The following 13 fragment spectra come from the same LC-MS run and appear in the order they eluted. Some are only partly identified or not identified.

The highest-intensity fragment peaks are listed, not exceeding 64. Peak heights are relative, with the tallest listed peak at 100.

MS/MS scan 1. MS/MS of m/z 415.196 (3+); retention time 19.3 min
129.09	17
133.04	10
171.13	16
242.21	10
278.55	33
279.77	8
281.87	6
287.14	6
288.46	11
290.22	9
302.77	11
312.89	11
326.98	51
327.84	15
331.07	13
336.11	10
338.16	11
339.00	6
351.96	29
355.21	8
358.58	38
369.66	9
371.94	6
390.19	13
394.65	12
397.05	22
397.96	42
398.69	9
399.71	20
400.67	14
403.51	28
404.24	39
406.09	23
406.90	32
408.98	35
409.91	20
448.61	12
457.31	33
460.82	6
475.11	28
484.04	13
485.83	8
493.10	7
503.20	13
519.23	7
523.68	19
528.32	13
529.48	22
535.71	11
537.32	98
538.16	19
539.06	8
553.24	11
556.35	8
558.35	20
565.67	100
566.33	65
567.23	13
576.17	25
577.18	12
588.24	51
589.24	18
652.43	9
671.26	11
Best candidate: LGC[+57.0215]IEDTGNHK, probable, 95%
Bond coverage: 6 of 10
Labelled peaks:
mz,ion
129.09,y1-H2O
171.13,b2
278.55,y5++
287.14,b5++
331.07,b3
358.58,y9+++
397.96,y3
457.31,y8++
537.32,y9++
556.35,y5
565.67,y10++
671.26,y6

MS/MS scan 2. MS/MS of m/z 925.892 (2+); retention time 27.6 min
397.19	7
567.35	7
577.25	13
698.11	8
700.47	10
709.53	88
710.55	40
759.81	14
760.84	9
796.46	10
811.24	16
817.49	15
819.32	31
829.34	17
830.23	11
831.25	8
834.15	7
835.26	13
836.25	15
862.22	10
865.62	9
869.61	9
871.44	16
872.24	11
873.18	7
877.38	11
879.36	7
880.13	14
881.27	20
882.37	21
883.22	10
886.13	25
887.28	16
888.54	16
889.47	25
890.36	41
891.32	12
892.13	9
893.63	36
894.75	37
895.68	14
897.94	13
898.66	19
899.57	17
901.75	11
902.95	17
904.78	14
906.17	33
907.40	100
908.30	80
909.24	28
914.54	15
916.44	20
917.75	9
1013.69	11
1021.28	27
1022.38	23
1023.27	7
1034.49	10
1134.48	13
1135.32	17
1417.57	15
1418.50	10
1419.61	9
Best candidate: no reliable match

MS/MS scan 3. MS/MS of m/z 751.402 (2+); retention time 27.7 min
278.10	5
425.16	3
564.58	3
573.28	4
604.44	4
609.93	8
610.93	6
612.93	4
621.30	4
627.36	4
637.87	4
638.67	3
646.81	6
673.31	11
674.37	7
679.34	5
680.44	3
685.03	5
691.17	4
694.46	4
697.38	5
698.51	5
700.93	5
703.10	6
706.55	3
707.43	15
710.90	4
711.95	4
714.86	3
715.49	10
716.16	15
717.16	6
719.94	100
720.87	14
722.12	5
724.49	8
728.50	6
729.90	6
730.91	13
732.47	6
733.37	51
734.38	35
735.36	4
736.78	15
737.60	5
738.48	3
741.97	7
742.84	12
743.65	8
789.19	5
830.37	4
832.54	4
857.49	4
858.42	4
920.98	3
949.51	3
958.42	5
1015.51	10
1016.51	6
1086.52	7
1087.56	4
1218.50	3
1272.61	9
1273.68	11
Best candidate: TKGEAGTGNIVEAVR, probable, 90%
Bond coverage: 6 of 14
Labelled peaks:
mz,ion
573.28,y5
627.36,b7-H2O
857.49,y8
958.42,y9
1015.51,y10
1016.51,y10 13C
1086.52,y11
1087.56,y11 13C
1272.61,y13

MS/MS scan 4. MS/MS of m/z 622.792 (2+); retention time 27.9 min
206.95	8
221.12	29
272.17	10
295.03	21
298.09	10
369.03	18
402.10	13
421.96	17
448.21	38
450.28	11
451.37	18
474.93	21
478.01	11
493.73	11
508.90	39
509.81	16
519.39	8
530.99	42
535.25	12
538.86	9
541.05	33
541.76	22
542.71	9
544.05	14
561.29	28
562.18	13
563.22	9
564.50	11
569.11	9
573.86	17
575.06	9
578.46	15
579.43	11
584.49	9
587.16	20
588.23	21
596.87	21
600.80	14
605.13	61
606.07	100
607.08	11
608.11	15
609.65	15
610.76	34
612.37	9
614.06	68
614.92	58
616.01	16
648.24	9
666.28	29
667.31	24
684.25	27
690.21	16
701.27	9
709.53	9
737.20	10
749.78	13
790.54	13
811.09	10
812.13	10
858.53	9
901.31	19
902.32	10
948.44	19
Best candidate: EVDPNEIGSER, likely, 80%; or anything else, unlikely, 20%
Labelled peaks:
mz,ion
448.21,y4
451.37,y8++
508.90,y9++
561.29,y5
562.18,y5 13C
614.06,prec-H2O++
666.28,b6-H2O
684.25,b6
690.21,y6
901.31,y8
902.32,y8 13C

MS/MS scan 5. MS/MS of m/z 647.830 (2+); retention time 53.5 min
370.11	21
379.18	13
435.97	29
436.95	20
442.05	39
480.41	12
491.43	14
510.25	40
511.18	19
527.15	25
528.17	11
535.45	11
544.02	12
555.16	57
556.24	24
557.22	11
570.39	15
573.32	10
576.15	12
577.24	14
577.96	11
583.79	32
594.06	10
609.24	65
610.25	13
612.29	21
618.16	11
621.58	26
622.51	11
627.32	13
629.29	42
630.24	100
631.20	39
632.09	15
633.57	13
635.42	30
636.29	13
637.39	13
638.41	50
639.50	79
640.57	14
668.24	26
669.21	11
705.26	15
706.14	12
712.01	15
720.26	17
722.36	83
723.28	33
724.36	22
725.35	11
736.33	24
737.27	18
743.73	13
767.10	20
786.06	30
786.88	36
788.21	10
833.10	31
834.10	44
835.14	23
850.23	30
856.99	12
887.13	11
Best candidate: ENTDIIVDTFK, probable, 85%; or anything else, unlikely, 15%
Bond coverage: 3 of 10
Labelled peaks:
mz,ion
442.05,b4-H2O
510.25,y4
573.32,b5
609.24,y5
610.25,y5 13C
668.24,b6-H2O
722.36,y6
723.28,y6 13C

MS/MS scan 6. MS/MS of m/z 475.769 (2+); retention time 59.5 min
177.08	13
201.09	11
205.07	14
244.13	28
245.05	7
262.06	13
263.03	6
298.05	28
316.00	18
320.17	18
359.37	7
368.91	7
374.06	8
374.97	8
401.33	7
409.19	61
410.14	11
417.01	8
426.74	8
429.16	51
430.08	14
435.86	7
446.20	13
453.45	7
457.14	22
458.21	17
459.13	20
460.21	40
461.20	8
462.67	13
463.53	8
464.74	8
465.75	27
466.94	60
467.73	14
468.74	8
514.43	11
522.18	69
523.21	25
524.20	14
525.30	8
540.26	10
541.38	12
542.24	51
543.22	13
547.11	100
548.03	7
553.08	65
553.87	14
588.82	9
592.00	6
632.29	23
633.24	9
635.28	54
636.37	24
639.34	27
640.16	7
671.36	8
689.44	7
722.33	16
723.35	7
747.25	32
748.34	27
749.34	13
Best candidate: DSLLLFSR, probable, 85%; or anything else, unlikely, 15%
Bond coverage: 4 of 7
Labelled peaks:
mz,ion
262.06,y2
298.05,b3-H2O
316.00,b3
409.19,y3
410.14,y3 13C
429.16,b4
430.08,b4 13C
466.94,prec-H2O++
522.18,y4
523.21,y4 13C
542.24,b5
543.22,b5 13C
635.28,y5
636.37,y5 13C
671.36,b6-H2O
689.44,b6

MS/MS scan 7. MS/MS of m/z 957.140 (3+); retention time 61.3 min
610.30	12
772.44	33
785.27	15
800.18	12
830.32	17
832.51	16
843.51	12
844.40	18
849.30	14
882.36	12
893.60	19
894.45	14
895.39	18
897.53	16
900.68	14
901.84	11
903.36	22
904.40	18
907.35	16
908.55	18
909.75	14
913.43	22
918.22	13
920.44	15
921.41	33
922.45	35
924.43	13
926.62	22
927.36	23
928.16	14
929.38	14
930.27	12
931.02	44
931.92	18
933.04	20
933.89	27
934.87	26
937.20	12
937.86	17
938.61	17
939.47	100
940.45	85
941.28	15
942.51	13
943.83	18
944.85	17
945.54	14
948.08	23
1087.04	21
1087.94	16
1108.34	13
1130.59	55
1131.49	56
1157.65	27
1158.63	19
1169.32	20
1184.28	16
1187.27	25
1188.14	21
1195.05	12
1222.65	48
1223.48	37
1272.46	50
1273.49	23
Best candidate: GLGVVAISSNSVVTHPQDGPEFMAEEAK, probable, 90%
Bond coverage: 7 of 27
Labelled peaks:
mz,ion
610.30,b7
893.60,y16++
1087.04,y20++
1108.34,y10
1130.59,y21++
1187.27,y22++
1222.65,y23++
1272.46,y24++

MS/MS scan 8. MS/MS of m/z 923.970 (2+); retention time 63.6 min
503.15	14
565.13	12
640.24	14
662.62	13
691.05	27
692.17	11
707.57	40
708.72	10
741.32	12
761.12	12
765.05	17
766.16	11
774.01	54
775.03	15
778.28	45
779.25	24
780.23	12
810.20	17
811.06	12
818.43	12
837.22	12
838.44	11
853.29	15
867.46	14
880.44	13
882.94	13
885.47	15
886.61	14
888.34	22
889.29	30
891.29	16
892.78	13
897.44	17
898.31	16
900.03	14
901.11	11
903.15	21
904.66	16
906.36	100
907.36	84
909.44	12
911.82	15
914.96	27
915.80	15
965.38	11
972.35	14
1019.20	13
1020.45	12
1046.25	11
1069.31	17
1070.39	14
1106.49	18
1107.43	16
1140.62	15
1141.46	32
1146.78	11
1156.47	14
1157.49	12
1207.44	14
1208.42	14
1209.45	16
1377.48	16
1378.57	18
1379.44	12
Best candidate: GLEAVGLTSLQSGMDNVR, confident, 98%
Bond coverage: 9 of 17
Labelled peaks:
mz,ion
503.15,y4
640.24,b7
691.05,y6
692.17,y6 13C
741.32,b8
774.01,y15++
778.28,y7
779.25,y7 13C
889.29,y8-NH3
906.36,y8
914.96,prec-H2O++
1019.20,y9
1069.31,b11
1070.39,b11 13C
1106.49,y10
1156.47,b12
1157.49,b12 13C
1207.44,y11
1377.48,y13

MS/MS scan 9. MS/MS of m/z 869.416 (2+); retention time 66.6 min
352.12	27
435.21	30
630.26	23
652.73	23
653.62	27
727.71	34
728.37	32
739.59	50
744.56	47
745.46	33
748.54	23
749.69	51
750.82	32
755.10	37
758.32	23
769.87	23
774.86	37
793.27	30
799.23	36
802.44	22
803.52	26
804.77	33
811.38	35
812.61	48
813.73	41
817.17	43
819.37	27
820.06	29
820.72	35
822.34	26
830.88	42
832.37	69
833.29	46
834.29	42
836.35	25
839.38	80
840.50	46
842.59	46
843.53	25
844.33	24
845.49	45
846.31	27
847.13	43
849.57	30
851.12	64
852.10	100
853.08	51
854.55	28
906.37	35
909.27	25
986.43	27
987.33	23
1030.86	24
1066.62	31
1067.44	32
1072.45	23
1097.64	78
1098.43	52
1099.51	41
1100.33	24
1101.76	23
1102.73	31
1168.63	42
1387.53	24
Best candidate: THIYDYLPYFYSR, possible, 50%; or anything else, possible, 50%
Labelled peaks:
mz,ion
352.12,b3
630.26,b5
793.27,b6
819.37,y12++
832.37,y6
833.29,y6 13C
906.37,b7

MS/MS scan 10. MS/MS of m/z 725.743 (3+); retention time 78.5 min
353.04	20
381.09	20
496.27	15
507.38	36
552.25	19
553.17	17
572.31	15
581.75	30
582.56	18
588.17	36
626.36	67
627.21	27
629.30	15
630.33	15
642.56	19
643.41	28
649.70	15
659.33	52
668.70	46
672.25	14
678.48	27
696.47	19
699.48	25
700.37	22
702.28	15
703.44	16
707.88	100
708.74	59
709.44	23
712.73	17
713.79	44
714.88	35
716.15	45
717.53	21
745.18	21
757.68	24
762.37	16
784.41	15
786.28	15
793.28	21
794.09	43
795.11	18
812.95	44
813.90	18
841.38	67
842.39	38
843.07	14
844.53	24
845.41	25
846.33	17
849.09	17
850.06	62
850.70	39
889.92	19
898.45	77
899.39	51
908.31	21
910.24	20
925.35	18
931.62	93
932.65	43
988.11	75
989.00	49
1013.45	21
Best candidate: SLLYIETADRPGLLMEIIK, probable, 85%; or anything else, unlikely, 15%
Bond coverage: 6 of 18
Labelled peaks:
mz,ion
507.38,y9++
572.31,b5-H2O
581.75,b10++
630.33,b11++
659.33,b12++ or y17+++
678.48,y12++
850.06,y15++
931.62,y16++
988.11,y17++
1013.45,y9

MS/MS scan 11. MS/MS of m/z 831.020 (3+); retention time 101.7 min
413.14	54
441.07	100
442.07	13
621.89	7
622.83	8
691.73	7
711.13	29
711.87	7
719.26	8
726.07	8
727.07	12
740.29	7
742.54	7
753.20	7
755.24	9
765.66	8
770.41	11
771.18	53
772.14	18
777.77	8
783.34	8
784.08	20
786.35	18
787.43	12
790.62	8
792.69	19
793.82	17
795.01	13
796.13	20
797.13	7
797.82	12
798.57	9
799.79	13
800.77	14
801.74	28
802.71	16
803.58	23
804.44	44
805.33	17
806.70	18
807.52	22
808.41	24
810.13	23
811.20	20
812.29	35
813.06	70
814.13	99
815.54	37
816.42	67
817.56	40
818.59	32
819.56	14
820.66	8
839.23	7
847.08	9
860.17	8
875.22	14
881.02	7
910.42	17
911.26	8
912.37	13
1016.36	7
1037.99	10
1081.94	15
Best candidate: no confident match

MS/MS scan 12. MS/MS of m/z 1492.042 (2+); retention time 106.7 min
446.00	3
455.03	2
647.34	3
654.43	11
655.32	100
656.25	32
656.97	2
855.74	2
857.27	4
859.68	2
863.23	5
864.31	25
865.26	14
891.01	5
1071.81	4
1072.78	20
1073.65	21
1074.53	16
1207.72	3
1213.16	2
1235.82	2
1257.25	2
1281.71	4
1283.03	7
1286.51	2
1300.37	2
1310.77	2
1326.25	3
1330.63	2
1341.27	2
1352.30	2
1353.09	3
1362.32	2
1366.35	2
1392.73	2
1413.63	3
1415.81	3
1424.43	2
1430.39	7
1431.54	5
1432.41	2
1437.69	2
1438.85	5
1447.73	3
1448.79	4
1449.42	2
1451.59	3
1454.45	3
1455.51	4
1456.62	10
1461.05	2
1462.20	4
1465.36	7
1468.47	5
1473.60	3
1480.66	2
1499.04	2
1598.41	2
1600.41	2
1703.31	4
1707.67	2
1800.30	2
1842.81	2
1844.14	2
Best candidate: none found

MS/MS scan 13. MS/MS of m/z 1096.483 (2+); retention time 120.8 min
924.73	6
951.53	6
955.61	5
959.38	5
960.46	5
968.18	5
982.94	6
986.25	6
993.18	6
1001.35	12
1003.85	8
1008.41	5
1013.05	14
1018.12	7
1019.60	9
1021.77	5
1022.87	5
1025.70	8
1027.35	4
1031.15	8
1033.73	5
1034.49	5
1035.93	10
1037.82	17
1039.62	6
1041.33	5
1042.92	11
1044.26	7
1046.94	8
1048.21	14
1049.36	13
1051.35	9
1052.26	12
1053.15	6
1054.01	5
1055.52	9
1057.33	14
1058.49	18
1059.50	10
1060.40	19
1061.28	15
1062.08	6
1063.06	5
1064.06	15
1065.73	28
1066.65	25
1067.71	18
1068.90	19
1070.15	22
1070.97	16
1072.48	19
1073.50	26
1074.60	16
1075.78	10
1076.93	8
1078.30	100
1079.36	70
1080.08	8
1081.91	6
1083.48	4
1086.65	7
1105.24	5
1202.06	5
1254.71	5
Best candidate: no confident match

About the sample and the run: Untargeted LC-MS runs of samples labelled Opuntia (prickly pear cactus), in two groups coded E and EndoR that were acquired on different occasions. Proteins were proteolysed with trypsin. Acquired with CID fragmentation. Expect fragment mass errors of up to 0.5 m/z.